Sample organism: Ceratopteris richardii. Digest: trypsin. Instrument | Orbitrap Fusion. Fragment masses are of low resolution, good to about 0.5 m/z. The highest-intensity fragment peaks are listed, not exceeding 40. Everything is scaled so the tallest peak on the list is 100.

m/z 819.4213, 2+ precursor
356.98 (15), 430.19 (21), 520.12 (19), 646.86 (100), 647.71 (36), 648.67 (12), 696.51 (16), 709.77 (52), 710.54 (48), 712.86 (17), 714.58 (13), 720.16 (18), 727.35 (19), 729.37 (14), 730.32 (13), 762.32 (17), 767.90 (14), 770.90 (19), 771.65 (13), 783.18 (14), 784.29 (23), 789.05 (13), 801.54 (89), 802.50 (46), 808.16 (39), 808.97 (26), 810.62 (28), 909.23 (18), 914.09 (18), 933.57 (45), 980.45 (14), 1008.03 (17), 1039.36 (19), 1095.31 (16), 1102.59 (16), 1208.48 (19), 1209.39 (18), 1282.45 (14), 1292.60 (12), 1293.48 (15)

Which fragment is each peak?
* 430.19 = y4
* 729.37 = y7
* 1039.36 = y9
* 520.12 = y9 2+
* 1292.60 = y12
* 646.86 = y12 2+
* 762.32 = b7
* 909.23 = b8
* 1095.31 = b10
* 1208.48 = b11
* 810.62 = p-H2O 2+
* 1209.39 = b11 iso1

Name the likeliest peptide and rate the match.
* DVMPVGYFVSLPTGR [firm]

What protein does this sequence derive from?
S1 motif domain-containing protein (KP509_28G002500, A0A8T2RBJ5), residues 125 to 139 (other genes whose proteins hold it: 1).